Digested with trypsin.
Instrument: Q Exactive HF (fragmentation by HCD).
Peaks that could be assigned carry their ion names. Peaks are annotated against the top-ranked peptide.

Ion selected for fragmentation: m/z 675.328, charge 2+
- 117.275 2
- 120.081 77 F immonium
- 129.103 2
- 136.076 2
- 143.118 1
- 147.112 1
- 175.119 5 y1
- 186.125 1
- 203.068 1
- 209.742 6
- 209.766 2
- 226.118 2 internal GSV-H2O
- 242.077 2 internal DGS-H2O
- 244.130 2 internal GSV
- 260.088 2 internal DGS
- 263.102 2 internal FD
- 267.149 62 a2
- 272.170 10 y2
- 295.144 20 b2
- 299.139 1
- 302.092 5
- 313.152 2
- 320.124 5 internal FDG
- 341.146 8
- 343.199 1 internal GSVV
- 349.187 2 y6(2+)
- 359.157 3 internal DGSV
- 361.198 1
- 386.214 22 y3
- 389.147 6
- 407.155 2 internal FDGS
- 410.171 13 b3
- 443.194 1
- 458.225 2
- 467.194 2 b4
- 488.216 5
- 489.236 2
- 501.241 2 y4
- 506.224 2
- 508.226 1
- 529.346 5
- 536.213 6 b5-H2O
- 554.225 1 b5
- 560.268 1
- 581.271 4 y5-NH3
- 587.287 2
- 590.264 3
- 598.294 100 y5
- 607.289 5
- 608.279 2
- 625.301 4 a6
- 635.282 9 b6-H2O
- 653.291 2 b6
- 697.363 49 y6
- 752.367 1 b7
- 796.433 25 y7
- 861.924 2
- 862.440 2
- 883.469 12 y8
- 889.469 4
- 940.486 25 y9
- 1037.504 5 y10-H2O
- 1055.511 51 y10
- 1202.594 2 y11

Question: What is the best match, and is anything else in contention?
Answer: FFDGSVVPDNPR
How sure: firm, 99%